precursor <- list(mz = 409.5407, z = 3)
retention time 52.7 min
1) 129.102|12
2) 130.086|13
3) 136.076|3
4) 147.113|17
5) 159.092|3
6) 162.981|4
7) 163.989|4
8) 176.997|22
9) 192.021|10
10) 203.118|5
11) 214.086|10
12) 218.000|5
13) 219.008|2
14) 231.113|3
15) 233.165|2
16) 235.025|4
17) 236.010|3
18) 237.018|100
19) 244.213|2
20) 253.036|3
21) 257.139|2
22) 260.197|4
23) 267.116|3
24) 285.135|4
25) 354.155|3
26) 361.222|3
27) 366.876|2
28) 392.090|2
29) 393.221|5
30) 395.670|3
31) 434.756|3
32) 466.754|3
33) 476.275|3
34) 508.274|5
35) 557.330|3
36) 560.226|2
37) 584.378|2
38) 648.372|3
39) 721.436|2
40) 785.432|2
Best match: FM[Oxidation]FHQM[Oxidation]LLK (99%)
Theoretical neutral mass: 1225.5988 Da
Mass error: +1.2 ppm
Cleavages seen: 6 of 8
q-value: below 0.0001
Precursor neutral mass: 1225.600 Da
Order not shown by the fragments: F1-M2, M6-L7
Peaks accounted for: y(1) = 147.11 | y(2) = 260.20 | y(5) = 648.37 | y(6) = 785.43 | y(6) 2+ = 393.22 | y(7) 2+ = 466.75 | b(5) 2+ = 354.16 | y(1)-H2O = 129.10 | y(1)-NH3 = 130.09 | y(5)-CH4SO = 584.38 | y(6)-CH4SO = 721.44 | y(6)-CH4SO 2+ = 361.22 | y(7)-CH4SO 2+ = 434.76 | b(2)-CH4SO = 231.11 | a(2) = 267.12

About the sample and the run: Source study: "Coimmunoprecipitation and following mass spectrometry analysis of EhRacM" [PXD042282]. Sample from Entamoeba histolytica HM-1:IMSS. Conditions of this sample: strain: HM-1:IMSS; material: trophozoites; genotype: HA-EhRacM overexpression; treatment: DSP crosslinking; medium: BIS medium; extract: anti-HA co-immunoprecipitation eluate. Digestion was done with trypsin. The peptides were measured on Orbitrap Fusion Lumos.